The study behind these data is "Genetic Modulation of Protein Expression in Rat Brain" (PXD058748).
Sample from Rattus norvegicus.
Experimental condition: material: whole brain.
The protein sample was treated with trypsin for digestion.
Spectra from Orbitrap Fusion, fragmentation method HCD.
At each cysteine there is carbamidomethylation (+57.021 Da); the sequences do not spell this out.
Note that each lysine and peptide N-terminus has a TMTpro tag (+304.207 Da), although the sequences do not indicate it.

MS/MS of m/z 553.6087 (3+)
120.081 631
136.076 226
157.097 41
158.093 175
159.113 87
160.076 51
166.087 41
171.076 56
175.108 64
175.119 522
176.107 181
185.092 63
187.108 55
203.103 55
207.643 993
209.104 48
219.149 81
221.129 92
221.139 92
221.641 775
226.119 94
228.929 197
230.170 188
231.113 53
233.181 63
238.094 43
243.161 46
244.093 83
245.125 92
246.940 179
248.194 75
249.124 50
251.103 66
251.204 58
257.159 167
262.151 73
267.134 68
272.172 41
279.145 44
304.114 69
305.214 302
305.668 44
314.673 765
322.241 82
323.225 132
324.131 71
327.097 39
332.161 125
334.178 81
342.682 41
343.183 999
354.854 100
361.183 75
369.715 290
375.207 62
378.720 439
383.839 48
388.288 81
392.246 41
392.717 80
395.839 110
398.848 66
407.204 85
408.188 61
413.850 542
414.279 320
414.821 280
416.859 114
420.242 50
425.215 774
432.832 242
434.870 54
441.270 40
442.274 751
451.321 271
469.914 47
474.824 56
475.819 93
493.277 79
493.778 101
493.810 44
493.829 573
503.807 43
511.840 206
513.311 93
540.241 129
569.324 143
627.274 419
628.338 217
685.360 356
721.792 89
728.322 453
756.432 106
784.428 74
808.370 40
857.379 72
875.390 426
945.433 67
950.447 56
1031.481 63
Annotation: 175.119 is y1 +R, 262.151 is y2 +S, 425.215 is y3 +Y, 540.241 is y4 +D, 627.274 is y5 +S, 728.322 is y6 +T, 875.390 is y7 +F, 1031.481 is y9 +GV, 442.274 is b1 +H, 221.641 is b1 2+, 513.311 is b2 +A, 257.159 is b2 2+, 628.338 is b3 +D, 314.673 is b3 2+, 685.360 is b4 +G, 343.183 is b4 2+, 784.428 is b5 +V, 392.717 is b5 2+, 158.093 is y1-NH3, 245.125 is y2-NH3, 407.204 is y3-H2O, 408.188 is y3-NH3, 857.379 is y7-H2O, 305.668 is b3-H2O 2+, 334.178 is b4-H2O 2+, 414.279 is a1, 756.432 is a5, 157.097 is internal-GV, 221.129 is internal-FT-CO, 231.113 is internal-FT-H2O, 244.093 is internal-ADG, 249.124 is internal-FT, 251.103 is internal-YS, 304.114 is internal-TSD, 120.081 is imm F, 136.076 is imm Y, 305.214 is intact tag
Proposed peptides:
1. HADGVFTSDYSR	near certain, 99%
Formula: C66[13C]7H108N18[15N]2O24; Theoretical neutral mass: 1657.8021 Da; Precursor error: +1.3 ppm; Matched intensity: 55%; Backbone bonds with an ion: 11 of 11; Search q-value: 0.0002; Source protein: VIP peptides (Vip, P01283); Location: 81-92; Measured neutral mass: 1657.804 Da